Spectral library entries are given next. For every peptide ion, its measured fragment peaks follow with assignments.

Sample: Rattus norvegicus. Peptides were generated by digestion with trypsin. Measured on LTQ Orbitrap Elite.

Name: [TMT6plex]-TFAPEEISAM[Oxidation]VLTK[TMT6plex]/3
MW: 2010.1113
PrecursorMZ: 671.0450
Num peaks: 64
102.0550 15 imm. E
102.1436 7
110.0715 16
112.9042 6
120.0810 20 imm. F
136.0759 22
138.0552 13
148.2389 7
175.1192 11
219.0804 14 int. AM[Oxidation]
219.1167 12
227.1031 9 int. PE
230.1701 60 whole tag
248.1819 17
294.1468 6
306.1129 11 int. SAM[Oxidation]
312.1567 9
330.9229 7
331.2197 11 b1
356.1458 23 int. PEE
376.2756 69 y1
387.6996 11
388.2148 9
429.0899 12
439.1135 7
441.3032 7
452.7387 16
453.2389 17
473.3321 9
477.3234 100 y2
478.2923 19
479.7601 10
498.1157 7
543.7931 15
549.3234 77 b3
556.3103 10
572.4039 10
590.4072 71 y3
591.4190 13
640.3949 16
689.4857 27
703.3558 13
772.5250 14
774.3965 11
775.4218 48 b5
811.6886 9
837.3417 9
843.5648 13
845.4200 33
846.4404 18
876.4844 14
904.4611 94 b6
930.5939 7
935.4778 9
958.5222 17
1017.5693 14
1071.4890 9
1086.5898 12
1104.6055 14
1257.9242 9
1324.8993 8
1600.5912 8
1627.9329 8
1698.3645 9
ID confidence: 99%

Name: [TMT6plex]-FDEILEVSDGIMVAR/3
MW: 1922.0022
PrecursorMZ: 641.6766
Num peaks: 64
102.0524 3
102.0558 20 imm. E
104.0536 4 imm. M
120.0808 5 imm. F
136.0628 3
143.1180 5 int. GI-CO
157.1093 3 y1-H2O
158.0925 6 y1-NH3
159.1142 3
171.1141 3 int. GI
175.1191 21 y1
183.1129 5
201.1233 7
203.0674 2 int. SD
203.1219 5 int. MV-CO
211.1089 3
215.1394 5 int. EI-CO
229.1304 7 y2-NH3
230.1701 11 whole tag
231.1172 2 int. MV
243.1341 10 int. EI
246.1564 7 y2
260.0881 7 int. SDG
286.1397 7 int. DGI
302.1539 4 int. GIM
327.1670 2
328.1985 5 y3-NH3
345.1778 3
345.2245 9 y3
355.1626 3
373.1724 6 int. SDGI
376.2766 3
377.2381 5 b1
417.1805 2 int. DGIM
459.2396 3 y4-NH3
476.2657 30 y4
492.2660 25 b2
504.2129 3
543.3338 2
589.3493 7 y5
593.3132 14 a3
620.3065 5
621.3086 100 b3
646.3706 53 y6
706.3993 19 a4
716.3802 3 y13++
733.3931 5
734.3929 98 b4
743.3885 2 y7-H2O
761.3981 23 y7
819.4803 4 a5
830.4199 4 y8-H2O
847.4772 47 b5
848.4272 61 y8
929.4915 2 y9-H2O
947.4991 23 y9
948.5140 10
975.5206 3
976.5203 48 b6
1058.5286 5 y10-H2O
1075.5861 2 b7
1076.5411 17 y10
1189.6316 2 y11
1334.6733 3 b10
ID confidence: 99%

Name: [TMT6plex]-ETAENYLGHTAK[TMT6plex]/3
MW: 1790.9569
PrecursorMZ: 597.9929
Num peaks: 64
102.0548 6 imm. E
110.0710 91 imm. H
136.0756 82 imm. Y
167.0926 17 int. GH-CO
175.1189 18
176.1595 4
178.0611 5
195.0875 20 int. GH
230.1700 63 whole tag
239.1139 7 int. HT
248.0585 6
248.1810 6
296.1353 6 int. GHT
301.2438 9
305.6609 6
329.2386 7
331.2185 5 a1
334.2080 20 y4-H2O++
343.2131 13 y4++
354.2046 4
359.2130 13 b1
362.7190 11 y5-H2O++
371.7239 6 y5++
375.2342 12
376.2756 39 y1
433.2968 5
444.3173 93
447.3125 64 y2
460.2603 11 b2
504.3348 4
530.3533 8 y3-H2O
531.2975 26 b3
545.3147 5
546.3162 6
547.3610 4
548.3246 4
548.3603 88 y3
558.3441 7
565.3499 29
591.9907 7 prec-H2O+++
601.3682 5
610.3149 6
632.3464 6 a4
660.3401 47 b4
667.4071 4 y4-H2O
685.4199 14 y4
724.4308 9 y5-H2O
742.4407 39 y5
746.3861 9 a5
773.3832 5
774.3829 100 b5
822.3679 17
855.5259 7 y6
909.4512 18 a6
937.4463 44 b6
974.5782 4
1035.5656 5
1035.6261 4
1036.6140 5
1037.5713 5
1039.4819 5
1041.4762 8
1050.5292 16 b7
1107.5518 27 b8
ID confidence: 99%